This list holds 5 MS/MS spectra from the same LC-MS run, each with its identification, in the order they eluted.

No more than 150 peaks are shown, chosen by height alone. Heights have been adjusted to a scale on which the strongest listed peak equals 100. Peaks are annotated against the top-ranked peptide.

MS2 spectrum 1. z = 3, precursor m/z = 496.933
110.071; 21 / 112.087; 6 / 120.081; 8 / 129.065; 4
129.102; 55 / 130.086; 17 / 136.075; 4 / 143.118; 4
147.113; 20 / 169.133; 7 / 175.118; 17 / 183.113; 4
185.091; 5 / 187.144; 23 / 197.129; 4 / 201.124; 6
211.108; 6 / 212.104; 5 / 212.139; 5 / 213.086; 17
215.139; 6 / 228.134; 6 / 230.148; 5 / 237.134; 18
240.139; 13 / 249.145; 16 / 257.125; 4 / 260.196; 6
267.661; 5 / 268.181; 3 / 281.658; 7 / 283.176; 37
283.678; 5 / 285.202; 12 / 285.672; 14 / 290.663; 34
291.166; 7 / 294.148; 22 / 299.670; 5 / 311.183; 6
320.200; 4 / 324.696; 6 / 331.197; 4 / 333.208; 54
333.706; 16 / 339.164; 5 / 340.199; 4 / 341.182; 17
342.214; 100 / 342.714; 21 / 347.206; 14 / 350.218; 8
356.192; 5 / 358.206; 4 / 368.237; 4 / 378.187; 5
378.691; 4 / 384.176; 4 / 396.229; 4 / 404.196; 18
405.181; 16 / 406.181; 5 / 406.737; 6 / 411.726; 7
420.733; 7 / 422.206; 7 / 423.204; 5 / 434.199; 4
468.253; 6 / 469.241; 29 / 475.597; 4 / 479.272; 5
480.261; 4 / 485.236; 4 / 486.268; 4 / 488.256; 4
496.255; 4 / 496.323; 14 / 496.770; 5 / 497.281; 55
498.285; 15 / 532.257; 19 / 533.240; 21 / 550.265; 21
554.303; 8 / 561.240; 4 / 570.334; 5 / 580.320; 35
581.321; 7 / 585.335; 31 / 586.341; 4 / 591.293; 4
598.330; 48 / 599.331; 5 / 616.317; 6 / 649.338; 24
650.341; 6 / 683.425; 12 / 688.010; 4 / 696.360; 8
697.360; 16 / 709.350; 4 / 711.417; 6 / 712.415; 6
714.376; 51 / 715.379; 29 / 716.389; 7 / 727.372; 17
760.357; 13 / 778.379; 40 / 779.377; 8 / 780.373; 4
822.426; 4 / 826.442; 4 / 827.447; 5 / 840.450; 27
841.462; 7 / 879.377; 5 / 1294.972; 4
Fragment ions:
- 129.102: y(1)-H2O
- 714.376: y(6)-CH4SO
- 598.330: b(5)
- 778.379: y(6)
- 580.320: b(5)-H2O
- 290.663: b(5)-H2O++
- 585.335: y(5)-CH4SO
- 715.379: y(6)-CH4SO iso1
- 840.450: b(7)
- 649.338: y(5)
- 294.148: y(2)
- 550.265: y(4)
- 533.240: y(4)-NH3
- 147.113: y(1)
- 532.257: y(4)-H2O
- 404.196: y(3)-H2O
- 130.086: y(1)-NH3
- 341.182: int. KPD
- 405.181: y(3)-NH3
- 249.145: b(4)++
- 347.206: b(6)-H2O++
- 760.357: y(6)-H2O
- 240.139: b(4)-H2O++
- 285.202: b(2)
- 779.377: y(6) iso1
- 422.206: y(3)
- 291.166: b(5)-H2O++ iso1
- 716.389: y(6)-CH4SO iso2
- 411.726: b(7)-H2O++
- 420.733: b(7)++
- 581.321: b(5)-H2O iso1
- 112.087: imm(R-NH3)
- 711.417: b(6)
- 712.415: b(6) iso1
- 650.341: y(5) iso1
- 570.334: a(5)
- 406.181: y(3)-NH3 iso1
- 356.192: int. VQQ
- 479.272: b(4)-H2O
- 299.670: b(5)++
- 599.331: b(5) iso1
- 230.148: y(2)-CH4SO
- 358.206: y(3)-CH4SO
- 586.341: y(5)-CH4SO iso1
- 475.597: prec-CH4SO+++
- 486.268: y(4)-CH4SO
- 780.373: y(6) iso2
- 480.261: b(4)-NH3
- 485.236: int. EVQQ
Candidate: RKPDTIEVQQM(ox)K
Estimated probability: 99%
Lower-ranked matches: -
Formula: C62H109N19O21S | Protein match: RDX (MEDL_36806, A0A8S3T3C9) | Organism: Mytilus edulis

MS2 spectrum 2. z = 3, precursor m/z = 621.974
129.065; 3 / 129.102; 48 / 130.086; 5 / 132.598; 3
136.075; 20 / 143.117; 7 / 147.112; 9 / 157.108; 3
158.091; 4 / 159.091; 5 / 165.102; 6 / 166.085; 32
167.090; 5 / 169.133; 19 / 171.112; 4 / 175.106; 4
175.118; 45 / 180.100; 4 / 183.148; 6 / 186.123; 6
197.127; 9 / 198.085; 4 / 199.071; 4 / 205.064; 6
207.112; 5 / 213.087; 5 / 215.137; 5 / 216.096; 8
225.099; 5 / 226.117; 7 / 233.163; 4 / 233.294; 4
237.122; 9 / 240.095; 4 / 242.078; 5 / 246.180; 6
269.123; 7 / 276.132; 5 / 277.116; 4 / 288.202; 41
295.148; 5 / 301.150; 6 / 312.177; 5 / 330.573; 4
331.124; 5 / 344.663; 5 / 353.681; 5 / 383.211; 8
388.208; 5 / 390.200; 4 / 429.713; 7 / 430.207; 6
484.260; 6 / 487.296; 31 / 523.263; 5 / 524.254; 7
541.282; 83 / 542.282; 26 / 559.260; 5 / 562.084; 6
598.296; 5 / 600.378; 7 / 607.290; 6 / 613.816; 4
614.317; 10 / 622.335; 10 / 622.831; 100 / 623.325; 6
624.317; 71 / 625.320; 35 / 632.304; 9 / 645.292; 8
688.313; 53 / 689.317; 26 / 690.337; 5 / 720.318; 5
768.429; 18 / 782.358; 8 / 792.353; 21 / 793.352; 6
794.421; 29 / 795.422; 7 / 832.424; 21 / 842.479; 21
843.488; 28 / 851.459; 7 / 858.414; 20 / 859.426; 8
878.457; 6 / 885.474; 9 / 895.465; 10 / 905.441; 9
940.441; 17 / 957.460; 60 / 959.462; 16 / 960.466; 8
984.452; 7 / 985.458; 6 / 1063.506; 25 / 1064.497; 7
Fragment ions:
- 541.282: y(5)
- 624.317: y(6)-CH4SO
- 688.313: y(6)
- 175.118: y(1)
- 625.320: y(6)-CH4SO iso1
- 794.421: y(8)-CH4SO
- 542.282: y(5) iso1
- 689.317: y(6) iso1
- 1063.506: b(10)
- 792.353: b(7)
- 858.414: y(8)
- 959.462: y(9)
- 895.465: y(9)-CH4SO
- 905.441: b(8)
- 216.096: b(2)
- 960.466: y(9) iso1
- 645.292: b(6)-H2O
- 383.211: y(3)
- 429.713: y(8)++
- 795.422: y(8)-CH4SO iso1
- 524.254: y(5)-NH3
- 301.150: int. DGK
- 484.260: y(4)
- 793.352: b(7) iso1
- 523.263: y(5)-H2O
- 295.148: y(2)-NH3
- 344.663: y(6)++
- 312.177: y(2)
- 331.124: b(3)
- 199.071: b(2)-NH3
- 390.200: int. FEI
- 198.085: b(2)-H2O
- 158.091: y(1)-NH3
- 157.108: y(1)-H2O
Candidate: TNDGKFEITGIM(ox)GTAHR
Estimated probability: 99%
Lower-ranked matches: -
Formula: C78H126N24O27S | Protein match: Uncharacterized protein (MEDL_26751, A0A8S3S0T1) | Organism: Mytilus edulis

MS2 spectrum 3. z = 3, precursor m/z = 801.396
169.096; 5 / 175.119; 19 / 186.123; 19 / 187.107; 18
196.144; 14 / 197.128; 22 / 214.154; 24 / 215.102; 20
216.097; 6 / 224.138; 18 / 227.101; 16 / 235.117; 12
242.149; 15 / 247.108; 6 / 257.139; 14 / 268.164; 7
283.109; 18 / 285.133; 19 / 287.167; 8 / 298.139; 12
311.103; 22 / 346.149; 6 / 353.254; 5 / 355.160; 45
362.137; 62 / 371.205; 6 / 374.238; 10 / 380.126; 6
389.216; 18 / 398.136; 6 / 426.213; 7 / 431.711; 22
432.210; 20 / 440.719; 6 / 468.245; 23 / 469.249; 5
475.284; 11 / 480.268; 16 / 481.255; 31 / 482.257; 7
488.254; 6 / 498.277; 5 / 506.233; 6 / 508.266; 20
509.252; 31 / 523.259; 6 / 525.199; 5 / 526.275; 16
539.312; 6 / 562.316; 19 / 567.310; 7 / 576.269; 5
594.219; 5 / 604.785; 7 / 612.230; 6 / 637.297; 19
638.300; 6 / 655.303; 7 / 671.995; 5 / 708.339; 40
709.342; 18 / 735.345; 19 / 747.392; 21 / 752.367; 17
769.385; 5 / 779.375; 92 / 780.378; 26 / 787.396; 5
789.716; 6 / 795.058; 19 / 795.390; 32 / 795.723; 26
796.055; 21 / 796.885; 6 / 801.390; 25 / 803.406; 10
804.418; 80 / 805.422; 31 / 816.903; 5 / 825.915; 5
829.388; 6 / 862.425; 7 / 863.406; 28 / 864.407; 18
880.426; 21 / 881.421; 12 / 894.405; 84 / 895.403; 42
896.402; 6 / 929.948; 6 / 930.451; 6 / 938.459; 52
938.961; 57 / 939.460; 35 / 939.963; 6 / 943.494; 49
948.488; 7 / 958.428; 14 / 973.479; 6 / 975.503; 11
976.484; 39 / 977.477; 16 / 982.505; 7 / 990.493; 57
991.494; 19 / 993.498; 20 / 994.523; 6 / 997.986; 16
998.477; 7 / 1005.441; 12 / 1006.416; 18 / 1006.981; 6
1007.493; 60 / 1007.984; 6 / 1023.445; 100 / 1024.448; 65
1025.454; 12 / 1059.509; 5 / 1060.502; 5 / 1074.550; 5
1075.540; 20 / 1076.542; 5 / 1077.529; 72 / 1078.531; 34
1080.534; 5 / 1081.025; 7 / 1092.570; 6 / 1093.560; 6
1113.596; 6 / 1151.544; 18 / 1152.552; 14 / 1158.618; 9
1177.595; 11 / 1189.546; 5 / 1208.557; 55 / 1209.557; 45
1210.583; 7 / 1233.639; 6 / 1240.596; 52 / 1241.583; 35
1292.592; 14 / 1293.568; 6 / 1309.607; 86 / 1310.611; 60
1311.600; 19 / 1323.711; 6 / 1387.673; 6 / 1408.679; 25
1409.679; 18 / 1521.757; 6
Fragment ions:
- 1023.445: y(9)
- 779.375: y(7)
- 1309.607: y(12)
- 894.405: y(8)
- 1024.448: y(9) iso1
- 1310.611: y(12) iso1
- 938.961: y(17)++ iso1
- 1208.557: y(11)
- 938.459: y(17)++
- 1209.557: y(11) iso1
- 355.160: int. PEQ
- 895.403: y(8) iso1
- 708.339: y(6)
- 976.484: b(8)-NH3
- 939.460: y(17)++ iso2
- 795.390: prec-NH3+++
- 509.252: b(4)-NH3
- 863.406: b(7)-NH3
- 780.378: y(7) iso1
- 795.723: prec-NH3+++ iso1
- 1408.679: y(13)
- 214.154: a(2)
- 468.245: int. PEQL
- 431.711: b(7)-H2O++
- 796.055: prec-NH3+++ iso2
- 880.426: b(7)
- 432.210: b(7)-H2O++ iso1
- 508.266: b(4)-H2O
- 1075.540: b(9)-NH3
- 735.345: b(6)-NH3
- 175.119: y(1)
- 285.133: int. FH
- 186.123: int. GK
- 795.058: prec-H2O+++
- 637.297: y(5)
- 864.407: b(7)-NH3 iso1
- 224.138: b(2)-H2O
- 1151.544: y(10)
- 1006.416: y(9)-NH3
- 1409.679: y(13) iso1
- 389.216: b(3)
- 709.342: y(6) iso1
- 752.367: b(6)
- 227.101: int. PE
- 526.275: b(4)
- 997.986: y(18)-H2O++
- 242.149: b(2)
- 1152.552: y(10) iso1
- 1292.592: y(12)-NH3
- 257.139: int. FH-CO
- 1025.454: y(9) iso2
- 1005.441: y(9)-H2O
- 235.117: int. HP
- 975.503: b(8)-H2O
- 655.303: y(12)++
- 604.785: y(11)++
- 567.310: int. PEQLV
- 862.425: b(7)-H2O
- 1092.570: b(9)
- 1521.757: y(14)
- 929.948: y(17)-NH3++
- 939.963: y(17)++ iso3
- 488.254: b(8)-H2O++
- 638.300: y(5) iso1
- 896.402: y(8) iso2
- 523.259: y(4)
- 440.719: b(7)++
- 1006.981: y(18)++
- 371.205: b(3)-H2O
- 930.451: y(17)-NH3++ iso1
- 506.233: y(4)-NH3
- 1076.542: b(9)-NH3 iso1
- 1080.534: y(19)++
- 816.903: y(15)-NH3++
- 498.277: a(4)
- 469.249: int. PEQL iso1
- 576.269: y(10)++
Candidate: QLFHPEQLVTGKEDAANNYAR as its M+1 isotope
Estimated probability: 90%
Lower-ranked matches: -
Formula: C105H161N31O34
Further peaks fit a co-eluting peptide: DVM(ox)YSWGGQSTNIK (2+), giving b(2) 215.102, b(3) 362.137, y(3) 374.238, y(4) 475.284, b(4) 525.199, y(5) 562.316, b(5) 612.230, y(7) 747.392, y(8) 804.418, y(9) 990.493, y(10) 1077.529, y(11) 1240.596

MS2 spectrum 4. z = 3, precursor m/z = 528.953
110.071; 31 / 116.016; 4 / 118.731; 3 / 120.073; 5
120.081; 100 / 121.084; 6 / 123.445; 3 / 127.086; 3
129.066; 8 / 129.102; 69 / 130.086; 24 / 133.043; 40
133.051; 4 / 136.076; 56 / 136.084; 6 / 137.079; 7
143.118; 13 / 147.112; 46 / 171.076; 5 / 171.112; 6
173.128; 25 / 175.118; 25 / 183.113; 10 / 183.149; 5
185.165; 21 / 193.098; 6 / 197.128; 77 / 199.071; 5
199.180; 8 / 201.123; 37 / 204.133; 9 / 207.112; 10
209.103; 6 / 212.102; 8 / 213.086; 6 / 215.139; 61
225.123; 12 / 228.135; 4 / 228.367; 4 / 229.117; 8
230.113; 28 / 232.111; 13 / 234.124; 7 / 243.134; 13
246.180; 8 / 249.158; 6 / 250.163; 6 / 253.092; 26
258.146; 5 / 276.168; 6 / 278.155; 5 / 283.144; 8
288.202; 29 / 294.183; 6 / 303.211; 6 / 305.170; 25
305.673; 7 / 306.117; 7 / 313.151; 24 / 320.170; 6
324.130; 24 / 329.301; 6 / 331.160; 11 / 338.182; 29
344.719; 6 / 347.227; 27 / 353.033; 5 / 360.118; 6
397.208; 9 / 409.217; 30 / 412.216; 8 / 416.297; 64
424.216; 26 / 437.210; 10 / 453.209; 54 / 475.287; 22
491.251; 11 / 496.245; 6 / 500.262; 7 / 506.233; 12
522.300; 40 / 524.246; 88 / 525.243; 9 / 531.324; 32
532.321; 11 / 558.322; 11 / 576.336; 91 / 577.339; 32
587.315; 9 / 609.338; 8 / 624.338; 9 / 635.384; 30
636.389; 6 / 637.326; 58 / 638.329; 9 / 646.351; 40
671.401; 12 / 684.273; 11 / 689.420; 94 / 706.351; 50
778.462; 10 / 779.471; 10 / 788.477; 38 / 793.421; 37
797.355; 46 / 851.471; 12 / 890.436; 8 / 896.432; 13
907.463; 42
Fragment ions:
- 689.420: y(6)
- 576.336: y(5)
- 524.246: b(5)
- 129.102: y(1)-H2O
- 637.326: b(6)
- 453.209: b(4)
- 797.355: b(7)
- 147.112: y(1)
- 522.300: y(9)-H2O++
- 133.043: imm(C(cam))
- 788.477: y(7)
- 201.123: b(2)
- 577.339: y(5) iso1
- 110.071: imm(H)
- 338.182: b(3)
- 347.227: y(3)
- 173.128: a(2)
- 130.086: y(1)-NH3
- 324.130: int. HDA
- 313.151: int. TQT-H2O
- 475.287: y(4)
- 896.432: b(8)
- 671.401: y(6)-H2O
- 506.233: b(5)-H2O
- 331.160: int. TQT
- 558.322: y(5)-H2O
- 437.210: int. IHDA
- 183.113: b(2)-H2O
- 638.329: b(6) iso1
- 624.338: y(11)++
- 609.338: a(6)
- 246.180: y(2)
- 320.170: b(3)-H2O
- 496.245: b(9)-H2O++
Candidate: SIHDALC(cam)VLTQTVK
Estimated probability: 99%
Lower-ranked matches: -
Formula: C68H117N19O22S | Protein match: T-complex protein 1 subunit beta (MEDL_12090, A0A8S3QKL6) | Organism: Mytilus edulis

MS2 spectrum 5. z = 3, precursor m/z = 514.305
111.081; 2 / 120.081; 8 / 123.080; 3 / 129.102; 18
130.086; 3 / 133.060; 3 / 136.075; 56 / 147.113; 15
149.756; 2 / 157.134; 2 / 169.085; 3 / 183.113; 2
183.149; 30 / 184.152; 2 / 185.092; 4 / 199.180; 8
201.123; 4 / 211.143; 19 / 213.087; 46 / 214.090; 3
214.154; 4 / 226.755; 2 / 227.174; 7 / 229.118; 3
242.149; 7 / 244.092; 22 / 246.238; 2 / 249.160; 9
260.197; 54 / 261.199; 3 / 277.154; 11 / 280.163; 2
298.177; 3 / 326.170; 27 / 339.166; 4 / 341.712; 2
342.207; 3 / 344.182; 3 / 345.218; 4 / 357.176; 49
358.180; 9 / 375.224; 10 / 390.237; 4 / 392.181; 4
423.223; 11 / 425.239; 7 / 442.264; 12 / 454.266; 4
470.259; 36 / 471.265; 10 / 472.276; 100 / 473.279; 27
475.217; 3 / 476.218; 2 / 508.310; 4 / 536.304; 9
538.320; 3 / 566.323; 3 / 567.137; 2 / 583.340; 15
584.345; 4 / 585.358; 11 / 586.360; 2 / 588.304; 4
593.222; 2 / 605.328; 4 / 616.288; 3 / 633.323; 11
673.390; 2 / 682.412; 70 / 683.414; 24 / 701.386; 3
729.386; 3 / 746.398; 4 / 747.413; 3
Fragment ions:
- 472.276: y(4)
- 682.412: y(6)
- 136.075: imm(Y)
- 260.197: y(2)
- 357.176: b(3)
- 213.087: int. PD
- 470.259: b(4)
- 183.149: int. IP-CO
- 473.279: y(4) iso1
- 326.170: int. LPD
- 683.414: y(6) iso1
- 244.092: int. DQ
- 211.143: int. IP
- 129.102: y(1)-H2O
- 583.340: b(5)
- 147.113: y(1)
- 442.264: a(4)
- 423.223: int. PLPD
- 585.358: y(5)
- 277.154: int. IY
- 375.224: y(3)
- 471.265: b(4) iso1
- 358.180: b(3) iso1
- 249.160: int. IY-CO
- 536.304: int. PLPDL
- 199.180: int. LI-CO
- 242.149: int. QL
- 227.174: int. LI
- 454.266: y(4)-H2O
- 746.398: b(6)
- 201.123: a(2)
- 339.166: b(3)-H2O
- 214.154: int. QL-CO
- 185.092: int. PD-CO
- 390.237: int. LIY
- 584.345: b(5) iso1
- 566.323: b(5)-NH3
- 229.118: b(2)
- 130.086: y(1)-NH3
- 729.386: b(6)-NH3
- 261.199: y(2) iso1
- 214.090: int. PD iso1
- 586.360: y(5) iso1
- 184.152: int. IP-CO iso1
- 341.712: y(6)++
Candidate: LDQLIYIPLPDLK
Estimated probability: 99%
Lower-ranked matches: -
Formula: C74H121N15O20 | Protein match: VCP (MEDL_2453, A0A8S3PVZ6) | Organism: Mytilus edulis

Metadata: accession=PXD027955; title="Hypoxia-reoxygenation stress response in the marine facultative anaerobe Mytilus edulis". The specimen is from Mytilus edulis. Experimental condition: material: digestive gland mitochondria; extract: phosphoprotein enrichment; treatment: normoxic control. Peptides were produced with trypsin as the protease. Note that the instrument was Q Exactive.